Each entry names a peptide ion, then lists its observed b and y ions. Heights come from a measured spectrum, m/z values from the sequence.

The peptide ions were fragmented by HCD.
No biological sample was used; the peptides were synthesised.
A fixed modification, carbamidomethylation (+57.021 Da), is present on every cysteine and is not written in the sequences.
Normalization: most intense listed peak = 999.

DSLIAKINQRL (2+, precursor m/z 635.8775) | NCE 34
842.521;999 y7
316.150;654 b3
643.389;530 y5
771.484;444 y6
530.305;358 y4
421.764;296 y7++
955.605;271 y8
478.306;247 y8++
203.066;210 b2
429.234;210 b4
386.245;160 y6++
578.364;123 y10++
534.848;111 y9++
500.271;62 b5
416.262;49 y3
570.330;49 b10++
288.203;37 y2
741.451;37 b7
1068.689;25 y9

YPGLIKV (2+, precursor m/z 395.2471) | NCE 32
313.715;999 y6++
246.181;649 y2
529.371;480 y5
626.424;410 y6
118.086;230 y1
359.265;180 y3
318.145;110 b3
431.229;80 b4
261.123;70 b2
472.349;60 y4
544.313;30 b5

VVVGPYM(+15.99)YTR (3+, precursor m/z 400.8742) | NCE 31
175.119;999 y1
199.144;619 b2
439.230;619 y3
586.265;320 y4
749.329;290 y5
423.694;240 y6++
903.403;200 y7
355.234;190 b4
452.205;150 y7++
276.167;130 y2
452.287;80 b5
615.350;70 b6
375.168;50 y5++
846.381;50 y6

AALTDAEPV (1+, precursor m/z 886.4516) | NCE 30
215.139;999 y2
672.320;340 b7
543.277;320 b6
357.213;310 b4
472.240;300 b5
256.166;230 b3
530.246;170 y5
118.086;100 y1
143.081;50 b2
344.182;40 y3
769.373;40 b8

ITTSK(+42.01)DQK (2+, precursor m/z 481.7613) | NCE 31
748.384;999 y6
849.431;649 y7
147.113;390 y1
647.336;360 y5
215.139;240 b2
275.171;180 y2
560.304;140 y4
390.198;50 y3

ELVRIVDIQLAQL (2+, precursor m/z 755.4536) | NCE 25
1250.747;999 b11
533.816;819 b9++
1066.625;802 b9
590.358;704 b10++
260.160;573 y2
938.567;524 b8
625.877;508 b11++
1179.710;491 b10
710.456;311 b6
243.134;279 b2
331.198;279 y3
572.340;213 y5
689.906;197 b12++
825.483;197 b7
444.282;131 y4
469.787;98 b8++
1267.773;98 y11
611.388;82 b5

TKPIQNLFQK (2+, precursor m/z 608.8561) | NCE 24
987.562;999 y8
494.285;460 y8++
230.150;350 b2
777.425;40 y6
558.332;30 y9++
147.113;20 y1
275.171;20 y2
422.240;20 y3
649.367;20 y5
795.472;20 b7
890.509;20 y7
942.541;20 b8
1070.599;20 b9

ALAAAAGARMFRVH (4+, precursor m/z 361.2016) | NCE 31
558.298;999 y10++
522.780;559 y9++
593.817;509 y11++
594.327;290 b12++
487.261;270 y8++
156.077;220 y1
185.128;180 b2
629.335;100 y12++
689.355;50 y5
255.145;30 y2
256.166;20 b3
348.855;20 y9+++
411.246;20 y3
372.535;10 y10+++
423.232;10 y6++
516.276;10 b11++
916.493;10 y7

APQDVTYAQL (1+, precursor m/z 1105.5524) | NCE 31
412.183;999 b4
511.251;788 b5
612.299;442 b6
775.362;307 b7
846.399;269 b8
169.097;135 b2
260.160;115 y2
297.156;115 b3
974.458;115 b9
331.198;77 y3
595.309;38 y5
1034.515;38 y9

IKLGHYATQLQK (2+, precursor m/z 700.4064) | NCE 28
579.817;999 y10++
643.864;659 y11++
1158.627;589 y10
1045.542;529 y9
851.462;410 y7
1125.641;380 b10
627.354;320 b11++
275.171;270 y2
242.186;260 b2
549.351;250 b5
1012.557;250 b9
688.399;210 y6
1253.700;210 b11
147.113;190 y1
388.255;120 y3
506.782;120 b9++
988.521;100 y8
355.270;90 b3
523.275;90 y9++
563.324;90 b10++
783.451;80 b7
884.499;80 b8

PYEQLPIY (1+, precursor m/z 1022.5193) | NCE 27
518.225;999 b4
631.309;969 b5
390.166;380 b3
392.218;250 y3
261.123;150 b2
728.361;120 b6
505.302;100 y4
841.445;90 b7
295.165;10 y2